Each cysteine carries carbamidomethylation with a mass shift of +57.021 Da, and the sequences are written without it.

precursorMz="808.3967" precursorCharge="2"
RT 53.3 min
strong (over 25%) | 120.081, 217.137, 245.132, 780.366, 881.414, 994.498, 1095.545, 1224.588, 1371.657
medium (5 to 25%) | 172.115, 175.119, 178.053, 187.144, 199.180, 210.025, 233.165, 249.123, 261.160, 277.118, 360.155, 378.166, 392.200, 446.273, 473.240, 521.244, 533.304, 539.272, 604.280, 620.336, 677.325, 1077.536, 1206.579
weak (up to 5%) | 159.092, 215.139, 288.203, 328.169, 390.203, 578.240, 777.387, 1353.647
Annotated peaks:
175.119,y1
288.203,y2
446.273,y4
533.304,y5
620.336,y6
780.366,y7
881.414,y8
994.498,y9
1095.545,y10
1224.588,y11
1371.657,y12
245.132,b2
392.200,b3
521.244,b4
1077.536,y10-H2O
539.272,y10-H2O^2+
1206.579,y11-H2O
1353.647,y12-H2O
677.325,y12-H2O^2+
604.280,b5-H2O
217.137,a2
187.144,internal TL-CO
215.139,internal TL
233.165,internal LF-CO
249.123,internal FE-CO
261.160,internal LF
277.118,internal FE
360.155,internal FET-H2O
378.166,internal FET
390.203,internal LFE
120.081,F immonium
Rank 1: MLFETLTCSSGTLR
Estimated probability: 0.99
Close rivals: none
Modified residues: only the fixed ones | Molecular formula: C68H114N18O23S2 | Calculated monoisotopic mass: 1614.7746 Da | Intensity explained: 92% | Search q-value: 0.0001 | Protein: NACHT, LRR and PYD domains-containing protein 2 (NLRP2, Q9NX02) | Taxon: Homo sapiens

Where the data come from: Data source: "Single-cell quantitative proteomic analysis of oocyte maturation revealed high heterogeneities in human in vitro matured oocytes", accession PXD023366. Sample from Homo sapiens. Sample details: material: oocyte (single cell); time: germinal vesicle stage; treatment: none (immature). Digestion of the proteins employed trypsin. Acquisition details: instrument Q Exactive HF, fragmentation HCD.